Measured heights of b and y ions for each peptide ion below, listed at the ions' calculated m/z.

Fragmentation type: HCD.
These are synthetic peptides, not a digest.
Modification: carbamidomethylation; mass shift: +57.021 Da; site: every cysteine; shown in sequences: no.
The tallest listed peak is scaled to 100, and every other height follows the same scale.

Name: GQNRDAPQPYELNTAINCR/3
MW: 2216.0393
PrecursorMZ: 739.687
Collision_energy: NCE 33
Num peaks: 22
175.119 31 y1
335.150 5 y2
370.178 7 b7^2
434.207 6 b8^2
449.193 19 y3
482.733 6 b9^2
562.277 27 y4
564.265 7 b10^2
571.258 14 b5
628.786 6 b11^2
633.314 30 y5
642.295 39 b6
675.827 14 y11^2
685.328 6 b12^2
734.361 34 y6
848.404 44 y7
867.407 100 b8
961.488 37 y8
1090.531 29 y9
1253.594 6 y10
1256.565 6 b11
1350.647 22 y11

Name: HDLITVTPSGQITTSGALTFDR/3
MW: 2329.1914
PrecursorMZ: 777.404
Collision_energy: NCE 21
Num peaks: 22
175.119 9 y1
253.093 9 b2
437.214 14 y3
479.261 17 b4
538.262 34 y4
575.299 9 b11^2
580.309 6 b5
631.841 17 b12^2
651.346 20 y5
679.377 46 b6
682.364 17 b13^2
722.383 11 y6
775.894 20 y15^2
776.404 60 b15^2
779.405 54 y7
780.425 100 b7
826.418 9 y16^2
866.437 49 y8
967.484 40 y9
1068.532 74 y10
1149.590 26 b11
1181.616 11 y11

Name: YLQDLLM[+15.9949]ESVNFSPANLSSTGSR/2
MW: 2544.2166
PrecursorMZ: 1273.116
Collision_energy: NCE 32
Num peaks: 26
175.119 6 y1
262.151 3 y2
277.155 14 b2
319.172 13 y3
405.213 8 b3
420.220 13 y4
507.252 20 y5
520.240 27 b4
594.284 43 y6
633.324 17 b5
707.368 18 y7
746.408 8 b6
821.411 16 y8
892.448 5 y9
893.444 11 b7
989.501 100 y10
1022.486 6 b8
1076.533 78 y11
1223.601 33 y12
1337.644 61 y13
1436.713 21 y14
1523.745 32 y15
1652.787 18 y16
1653.783 15 b14
1799.823 11 y17
1912.907 8 y18

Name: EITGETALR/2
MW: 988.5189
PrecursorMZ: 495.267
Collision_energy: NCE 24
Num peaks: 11
175.119 7 y1
243.134 20 b2
288.203 7 y2
344.182 3 b3
359.240 13 y3
374.203 44 y7^2
430.745 2 y8^2
460.288 50 y4
589.330 19 y5
646.352 60 y6
747.400 100 y7

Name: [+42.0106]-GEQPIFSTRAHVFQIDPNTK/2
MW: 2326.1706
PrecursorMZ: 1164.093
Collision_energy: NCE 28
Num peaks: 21
248.160 4 y2
357.140 3 b3
362.203 3 y3
459.256 100 y4
567.277 2 b5
574.283 12 y5
687.367 3 y6
815.426 4 y7
877.455 2 b15^2
934.968 16 b16^2
962.494 8 y8
986.026 10 y17^2
1040.516 5 b18^2
1050.055 5 y18^2
1091.040 4 b19^2
1266.623 4 b11
1365.691 6 b12
1512.759 4 b13
1613.839 2 y14
1753.902 4 b15
1868.929 14 b16

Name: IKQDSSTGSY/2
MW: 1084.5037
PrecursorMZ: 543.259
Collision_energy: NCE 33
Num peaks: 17
182.081 100 y1
242.186 10 b2
269.113 43 y2
326.135 6 y3
370.245 8 b3
427.182 4 y4
452.722 2 b9^2
485.272 6 b4
514.214 2 y5
572.304 5 b5
601.246 1 y6
659.336 5 b6
760.384 6 b7
817.405 12 b8
844.332 2 y8
904.437 15 b9
972.427 15 y9

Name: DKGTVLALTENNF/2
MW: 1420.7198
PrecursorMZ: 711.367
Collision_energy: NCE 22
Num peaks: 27
166.086 11 y1
244.129 7 b2
280.129 26 y2
301.151 1 b3
343.198 1 b7^2
394.172 22 y3
399.740 1 b8^2
402.198 8 b4
450.263 3 b9^2
501.267 34 b5
514.785 1 b10^2
523.215 16 y4
571.806 8 b11^2
614.351 63 b6
624.262 71 y5
628.828 63 b12^2
685.388 65 b7
737.346 41 y6
798.472 100 b8
808.384 32 y7
899.520 23 b9
921.468 19 y8
1020.536 3 y9
1028.562 17 b10
1142.605 16 b11
1178.605 2 y11
1256.648 5 b12

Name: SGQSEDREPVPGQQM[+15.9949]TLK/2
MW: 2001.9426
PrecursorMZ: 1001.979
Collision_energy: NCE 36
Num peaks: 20
145.061 1 b2
147.113 9 y1
260.197 10 y2
273.119 3 b3
361.245 10 y3
508.280 4 y4
636.339 2 y5
700.372 4 y12^2
757.885 1 y13^2
760.322 6 b7
821.419 1 y7
889.365 16 b8
918.471 17 y8
986.417 4 b9
1085.486 100 b10
1114.593 1 y10
1182.539 3 b11
1239.560 5 b12
1367.619 11 b13
1495.677 5 b14

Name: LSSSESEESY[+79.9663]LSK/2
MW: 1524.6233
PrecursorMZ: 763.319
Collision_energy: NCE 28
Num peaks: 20
147.113 13 y1
201.123 28 b2
234.145 22 y2
347.229 16 y3
504.230 3 b5
511.708 4 y8^2
576.229 5 y9^2
590.259 9 y4
619.745 9 y10^2
663.261 16 y11^2
677.291 30 y5
706.777 14 y12^2
806.333 25 y6
935.376 23 y7
936.379 3 b9
1022.408 100 y8
1151.450 24 y9
1238.482 42 y10
1325.514 46 y11
1412.547 19 y12

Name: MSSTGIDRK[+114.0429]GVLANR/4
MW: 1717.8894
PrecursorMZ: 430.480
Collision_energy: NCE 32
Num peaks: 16
175.119 15 y1
219.080 8 b2
237.145 2 y4^2
289.162 10 y2
360.199 50 y3
419.246 2 y10^3
471.936 2 y12^3
473.283 54 y4
514.310 16 y8^2
571.823 42 y9^2
628.365 36 y10^2
629.373 16 y6
656.876 100 y11^2
707.400 48 y12^2
750.916 9 y13^2
871.511 2 y7